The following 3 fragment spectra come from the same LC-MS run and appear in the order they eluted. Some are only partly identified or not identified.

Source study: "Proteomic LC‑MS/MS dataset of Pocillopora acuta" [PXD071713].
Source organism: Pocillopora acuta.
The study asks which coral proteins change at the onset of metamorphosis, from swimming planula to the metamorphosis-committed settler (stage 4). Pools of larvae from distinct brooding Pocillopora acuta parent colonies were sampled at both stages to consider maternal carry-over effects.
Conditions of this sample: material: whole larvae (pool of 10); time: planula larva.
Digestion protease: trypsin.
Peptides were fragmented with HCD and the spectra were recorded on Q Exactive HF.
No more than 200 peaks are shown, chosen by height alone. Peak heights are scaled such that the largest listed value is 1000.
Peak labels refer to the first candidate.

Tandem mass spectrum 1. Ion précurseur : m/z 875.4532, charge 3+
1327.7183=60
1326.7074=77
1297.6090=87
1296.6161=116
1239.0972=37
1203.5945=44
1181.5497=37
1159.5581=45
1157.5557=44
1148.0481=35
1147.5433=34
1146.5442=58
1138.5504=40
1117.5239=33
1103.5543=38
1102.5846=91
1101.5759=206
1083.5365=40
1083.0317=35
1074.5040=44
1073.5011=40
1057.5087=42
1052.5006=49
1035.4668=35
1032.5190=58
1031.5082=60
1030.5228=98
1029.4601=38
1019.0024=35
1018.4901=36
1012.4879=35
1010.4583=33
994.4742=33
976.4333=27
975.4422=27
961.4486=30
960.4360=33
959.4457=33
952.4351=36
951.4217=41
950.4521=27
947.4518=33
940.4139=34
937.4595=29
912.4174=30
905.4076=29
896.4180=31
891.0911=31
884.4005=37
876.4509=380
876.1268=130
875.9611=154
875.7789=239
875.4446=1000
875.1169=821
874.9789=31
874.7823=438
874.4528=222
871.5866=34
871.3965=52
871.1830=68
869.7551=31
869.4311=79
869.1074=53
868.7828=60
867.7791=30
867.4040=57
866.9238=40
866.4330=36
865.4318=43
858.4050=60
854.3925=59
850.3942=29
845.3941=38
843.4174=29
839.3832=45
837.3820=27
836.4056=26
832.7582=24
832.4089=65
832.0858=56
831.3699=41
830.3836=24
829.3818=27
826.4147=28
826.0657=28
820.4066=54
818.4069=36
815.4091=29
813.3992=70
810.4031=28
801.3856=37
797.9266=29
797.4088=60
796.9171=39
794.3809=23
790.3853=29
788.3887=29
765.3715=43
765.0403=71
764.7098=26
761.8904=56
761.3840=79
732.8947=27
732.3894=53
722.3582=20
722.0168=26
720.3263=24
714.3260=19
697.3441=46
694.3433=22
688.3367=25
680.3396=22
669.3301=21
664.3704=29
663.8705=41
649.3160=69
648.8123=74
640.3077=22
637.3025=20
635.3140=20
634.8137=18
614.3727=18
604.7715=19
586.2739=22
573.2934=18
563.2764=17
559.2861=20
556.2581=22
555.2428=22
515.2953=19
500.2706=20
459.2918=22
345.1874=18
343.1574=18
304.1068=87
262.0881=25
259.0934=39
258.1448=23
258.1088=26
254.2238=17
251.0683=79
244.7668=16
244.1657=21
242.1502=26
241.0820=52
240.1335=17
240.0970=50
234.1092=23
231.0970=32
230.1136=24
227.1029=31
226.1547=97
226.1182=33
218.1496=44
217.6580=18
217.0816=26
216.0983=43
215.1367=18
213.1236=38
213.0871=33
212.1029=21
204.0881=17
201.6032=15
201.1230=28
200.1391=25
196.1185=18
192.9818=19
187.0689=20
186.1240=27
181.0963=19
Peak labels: y2 +AK at 218.15, y4 +QL at 459.29, y10 at 1101.58, y12 +PK at 1326.71, y12++ at 663.87, y13++ +H at 732.39, y14++ +E at 796.92, y22+++ at 832.09, b2 +KG at 186.12, b6 at 688.34, b9 +KVD at 1030.52, b10 +E at 1159.56, b11 +H at 1296.62, b11++ at 648.81, b12++ +P at 697.34, b13++ +K at 761.38, b20++ at 1146.54, y2-H2O at 200.14, y2-NH3 at 201.12, y14-NH3++ at 788.39, y22-NH3++ at 1239.10, b9-H2O at 1012.49, b11-NH3++ at 640.31, b14-NH3++ at 801.39, b15-H2O++ at 858.41, p-H2O+++ at 868.78, p+++ at 874.78, b11++ M+1 at 649.32, y12++ M+1 at 664.37, y13++ M+1 at 732.89, b13++ M+1 at 761.89, p+++ M+1 at 875.12, p+++ M+2 at 875.44, p+++ M+3 at 875.78, y10 M+1 at 1102.58, b11 M+1 at 1297.61, y12 M+1 at 1327.72
Matches:
  KGPEEFKVDEHPKPDSTIEQLAK via the M+2 peak	favoured

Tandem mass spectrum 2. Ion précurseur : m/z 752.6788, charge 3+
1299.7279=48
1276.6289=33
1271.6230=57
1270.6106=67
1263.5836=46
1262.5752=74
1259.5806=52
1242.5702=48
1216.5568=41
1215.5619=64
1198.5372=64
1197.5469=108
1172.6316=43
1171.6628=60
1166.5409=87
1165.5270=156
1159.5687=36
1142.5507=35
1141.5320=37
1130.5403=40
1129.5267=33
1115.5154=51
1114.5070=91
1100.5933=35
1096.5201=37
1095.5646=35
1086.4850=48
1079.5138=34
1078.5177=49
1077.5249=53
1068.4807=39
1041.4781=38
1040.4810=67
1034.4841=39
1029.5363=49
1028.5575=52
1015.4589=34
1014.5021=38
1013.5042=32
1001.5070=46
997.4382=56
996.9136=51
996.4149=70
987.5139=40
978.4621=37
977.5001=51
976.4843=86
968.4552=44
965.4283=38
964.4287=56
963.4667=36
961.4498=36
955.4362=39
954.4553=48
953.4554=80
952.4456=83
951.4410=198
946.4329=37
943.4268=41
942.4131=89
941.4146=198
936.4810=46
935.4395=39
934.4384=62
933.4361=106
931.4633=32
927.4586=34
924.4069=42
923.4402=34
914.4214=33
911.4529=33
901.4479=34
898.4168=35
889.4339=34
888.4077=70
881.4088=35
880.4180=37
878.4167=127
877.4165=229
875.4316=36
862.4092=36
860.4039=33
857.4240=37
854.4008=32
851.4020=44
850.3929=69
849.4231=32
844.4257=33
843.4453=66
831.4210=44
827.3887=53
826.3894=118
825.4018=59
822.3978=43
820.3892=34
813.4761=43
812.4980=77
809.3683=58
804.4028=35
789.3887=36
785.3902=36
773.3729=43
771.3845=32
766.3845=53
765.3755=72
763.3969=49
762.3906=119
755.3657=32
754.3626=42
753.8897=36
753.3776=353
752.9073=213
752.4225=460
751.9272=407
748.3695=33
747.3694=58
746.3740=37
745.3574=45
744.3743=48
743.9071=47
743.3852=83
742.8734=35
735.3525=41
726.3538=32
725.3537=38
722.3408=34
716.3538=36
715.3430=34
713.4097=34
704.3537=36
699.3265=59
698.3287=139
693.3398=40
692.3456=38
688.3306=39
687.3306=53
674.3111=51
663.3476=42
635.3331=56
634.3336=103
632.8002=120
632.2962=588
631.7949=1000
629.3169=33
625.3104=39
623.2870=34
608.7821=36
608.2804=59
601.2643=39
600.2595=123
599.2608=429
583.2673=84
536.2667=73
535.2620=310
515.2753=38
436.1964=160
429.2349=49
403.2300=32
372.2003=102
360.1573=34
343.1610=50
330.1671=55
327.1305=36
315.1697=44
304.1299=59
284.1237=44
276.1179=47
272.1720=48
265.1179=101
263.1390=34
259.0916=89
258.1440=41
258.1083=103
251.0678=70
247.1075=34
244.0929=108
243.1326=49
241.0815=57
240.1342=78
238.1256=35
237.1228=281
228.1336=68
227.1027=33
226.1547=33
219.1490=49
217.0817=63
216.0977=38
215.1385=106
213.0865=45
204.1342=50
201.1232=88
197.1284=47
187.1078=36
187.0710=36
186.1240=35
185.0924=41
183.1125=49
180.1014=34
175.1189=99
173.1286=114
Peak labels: y1 +R at 175.12, y4 +GGM[+15.9949] at 436.20, y5 +Y at 599.26, y6 +V at 698.33, y7 +Q at 826.39, y8 +D at 941.41, y9 +V at 1040.48, y10 +T at 1141.53, b2 +TY at 265.12, b7 at 765.38, b8 +G at 822.40, b9 +E at 951.44, b10 +Y at 1114.51, b11 +T at 1215.56, b11++ at 608.28, y4-CH4SO at 372.20, y5-CH4SO at 535.26, y6-CH4SO at 634.33, y7-CH4SO at 762.39, y7-NH3 at 809.37, y8-CH4SO at 877.42, y9-CH4SO at 976.48, y10-CH4SO at 1077.52, y19-H2O++ at 1068.48, b2-H2O at 247.11, b3-H2O at 304.13, b7-H2O at 747.37, b9-H2O at 933.44, b11-H2O at 1197.55, a2 at 237.12, a9 at 923.44, internal-SLG-H2O at 240.13, internal-SLG at 258.14, internal-VDQ at 343.16, a2 M+1 at 238.13, y5-CH4SO M+1 at 536.27, y5 M+1 at 600.26, y5 M+2 at 601.26, b11++ M+1 at 608.78, y6-CH4SO M+1 at 635.33, y6 M+1 at 699.33, b7-H2O M+1 at 748.37, y7-CH4SO M+1 at 763.40, b7 M+1 at 766.38, y7 M+1 at 827.39, y8-CH4SO M+1 at 878.42, b9-H2O M+1 at 934.44, b9-H2O M+2 at 935.44, y8 M+1 at 942.41, b9 M+1 at 952.45, b9 M+2 at 953.46, b9 M+3 at 954.46, y9 M+1 at 1041.48, b10 M+1 at 1115.52, b11 M+1 at 1216.56
Matches:
  TYGDKSLGEYTVDQVYGGM[+15.9949]R via the M+1 peak	secure

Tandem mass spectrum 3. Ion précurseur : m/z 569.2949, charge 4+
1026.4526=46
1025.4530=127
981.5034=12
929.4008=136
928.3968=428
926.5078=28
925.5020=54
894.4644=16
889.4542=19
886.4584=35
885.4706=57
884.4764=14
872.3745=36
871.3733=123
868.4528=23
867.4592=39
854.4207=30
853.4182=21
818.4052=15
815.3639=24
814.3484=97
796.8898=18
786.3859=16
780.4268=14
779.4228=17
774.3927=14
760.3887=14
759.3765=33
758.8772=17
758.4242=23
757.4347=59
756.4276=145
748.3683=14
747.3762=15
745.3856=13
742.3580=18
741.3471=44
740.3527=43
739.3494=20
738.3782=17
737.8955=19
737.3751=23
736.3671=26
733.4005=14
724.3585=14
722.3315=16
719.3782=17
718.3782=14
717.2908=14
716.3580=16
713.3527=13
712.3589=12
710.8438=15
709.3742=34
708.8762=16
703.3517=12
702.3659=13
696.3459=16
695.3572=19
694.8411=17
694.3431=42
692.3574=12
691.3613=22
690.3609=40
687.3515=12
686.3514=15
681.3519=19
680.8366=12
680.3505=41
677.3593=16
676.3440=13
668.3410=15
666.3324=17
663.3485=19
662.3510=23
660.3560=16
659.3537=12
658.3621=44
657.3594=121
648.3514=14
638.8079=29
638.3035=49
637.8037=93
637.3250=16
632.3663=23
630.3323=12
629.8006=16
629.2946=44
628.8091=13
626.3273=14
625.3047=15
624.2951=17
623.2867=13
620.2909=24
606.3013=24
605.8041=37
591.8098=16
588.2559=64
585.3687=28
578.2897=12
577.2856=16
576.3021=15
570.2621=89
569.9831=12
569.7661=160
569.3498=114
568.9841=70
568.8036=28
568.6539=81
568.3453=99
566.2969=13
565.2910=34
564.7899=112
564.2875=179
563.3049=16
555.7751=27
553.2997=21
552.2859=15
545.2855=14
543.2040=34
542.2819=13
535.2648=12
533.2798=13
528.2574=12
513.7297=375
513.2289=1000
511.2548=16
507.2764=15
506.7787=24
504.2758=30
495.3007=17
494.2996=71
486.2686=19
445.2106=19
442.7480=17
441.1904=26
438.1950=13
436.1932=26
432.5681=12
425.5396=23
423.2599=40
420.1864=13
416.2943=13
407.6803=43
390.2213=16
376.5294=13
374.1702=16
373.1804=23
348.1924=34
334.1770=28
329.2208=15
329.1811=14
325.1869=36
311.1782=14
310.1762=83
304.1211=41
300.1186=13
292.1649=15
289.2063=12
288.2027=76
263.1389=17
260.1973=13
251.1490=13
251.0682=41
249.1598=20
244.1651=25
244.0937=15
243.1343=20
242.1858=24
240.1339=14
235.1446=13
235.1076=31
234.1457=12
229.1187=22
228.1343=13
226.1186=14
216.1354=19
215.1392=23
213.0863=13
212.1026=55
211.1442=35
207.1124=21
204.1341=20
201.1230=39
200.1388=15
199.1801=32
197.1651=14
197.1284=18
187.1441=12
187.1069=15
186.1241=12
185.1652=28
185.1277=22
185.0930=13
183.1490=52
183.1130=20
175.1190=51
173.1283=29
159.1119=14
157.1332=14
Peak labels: y2 +YK at 310.18, y3 +L at 423.26, y4 +A at 494.30, y5 +Y at 657.36, y5++ at 329.18, y6 +V at 756.43, y7 +E at 885.47, b2 +KL at 242.19, b3 +S at 329.22, b5 +KQ at 585.37, b8 +PSD at 884.48, b8++ at 442.75, b9++ +Q at 506.78, b10++ +D at 564.29, b10+++ at 376.53, b11++ +M[+15.9949] at 637.80, b11+++ at 425.54, b12++ +L at 694.34, y2-H2O at 292.16, b8-NH3 at 867.46, b10-NH3++ at 555.78, b11-NH3++ at 629.29, internal-PSD at 300.12, internal-VYA at 334.18, internal-YAL at 348.19, internal-YALY at 511.25, internal-PSDQD at 543.20, y2 M+1 at 311.18, y4 M+1 at 495.30, b9++ M+1 at 507.28, b10++ M+1 at 564.79, b10++ M+2 at 565.29, b11-NH3++ M+1 at 629.80, b11++ M+1 at 638.30, b11++ M+2 at 638.81, y5 M+1 at 658.36, b12++ M+1 at 694.84, y6 M+1 at 757.43
Matches:
  KLSKQPSDQDM[+15.9949]LEVYALYK via the M+2 peak	secure